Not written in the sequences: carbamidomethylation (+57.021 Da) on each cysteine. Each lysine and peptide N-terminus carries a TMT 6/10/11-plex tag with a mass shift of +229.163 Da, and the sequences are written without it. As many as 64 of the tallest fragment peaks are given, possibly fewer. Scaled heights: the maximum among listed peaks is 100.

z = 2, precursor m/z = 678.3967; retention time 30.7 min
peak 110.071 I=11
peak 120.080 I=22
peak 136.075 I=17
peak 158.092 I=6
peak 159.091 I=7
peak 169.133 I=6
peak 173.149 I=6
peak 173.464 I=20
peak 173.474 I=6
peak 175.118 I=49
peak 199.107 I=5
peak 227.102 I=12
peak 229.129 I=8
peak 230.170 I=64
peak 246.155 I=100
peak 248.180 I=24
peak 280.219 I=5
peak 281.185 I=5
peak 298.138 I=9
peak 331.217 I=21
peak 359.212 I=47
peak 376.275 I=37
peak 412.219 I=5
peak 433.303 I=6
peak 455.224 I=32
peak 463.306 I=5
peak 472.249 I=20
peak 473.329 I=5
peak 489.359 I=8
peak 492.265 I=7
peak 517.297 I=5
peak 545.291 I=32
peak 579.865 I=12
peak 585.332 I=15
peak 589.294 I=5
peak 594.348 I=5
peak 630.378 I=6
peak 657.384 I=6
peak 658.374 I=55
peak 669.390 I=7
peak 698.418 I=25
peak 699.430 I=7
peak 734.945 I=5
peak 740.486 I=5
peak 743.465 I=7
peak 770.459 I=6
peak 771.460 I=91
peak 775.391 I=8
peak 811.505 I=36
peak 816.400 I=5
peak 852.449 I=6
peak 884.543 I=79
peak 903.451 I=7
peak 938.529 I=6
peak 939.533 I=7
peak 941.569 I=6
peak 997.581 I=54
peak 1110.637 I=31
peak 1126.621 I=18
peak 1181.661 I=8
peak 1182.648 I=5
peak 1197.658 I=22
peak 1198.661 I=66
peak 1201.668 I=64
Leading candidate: EWLILPEAR
Probability: 99%
Modifications: only the fixed ones
Calculated monoisotopic mass: 1354.7812 Da
Mass error: -1.7 ppm
Intensity explained: 64%
Bond coverage: 7 of 8
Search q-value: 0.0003
Protein's organism: Chaetomium thermophilum
Measured neutral mass: 1354.779 Da
Residues the ladder does not order: P6-E7
Fragment ions: 158.09: y1-NH3, 159.09: imm(W), 175.12: y1, 199.11: internal PE-CO, 227.10: internal PE, 229.13: y2-NH3, 230.17: tag ion, 246.16: y2, 298.14: internal PEA, 331.22: a1, 359.21: b1, 455.22: y4-NH3, 472.25: y4, 517.30: a2, 545.29: b2, 585.33: y5, 630.38: a3, 658.37: b3, 669.39: prec-H2O++, 698.42: y6, 743.47: a4, 771.46: b4, 811.51: y7, 884.54: b5, 997.58: y8, 1110.64: b7

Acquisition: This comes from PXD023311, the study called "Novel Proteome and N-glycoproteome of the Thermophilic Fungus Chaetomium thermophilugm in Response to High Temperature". The sample originates from Thermochaetoides thermophila. The sample: strain: CGMCC 3.17990; material: mycelium; medium: CCM medium; time: 3 days growth; temperature: 30, 50 and 55 °C mixed in one TMT set; fraction: 6. Proteins were digested with trypsin. Spectra from Q Exactive Plus, fragmentation method HCD.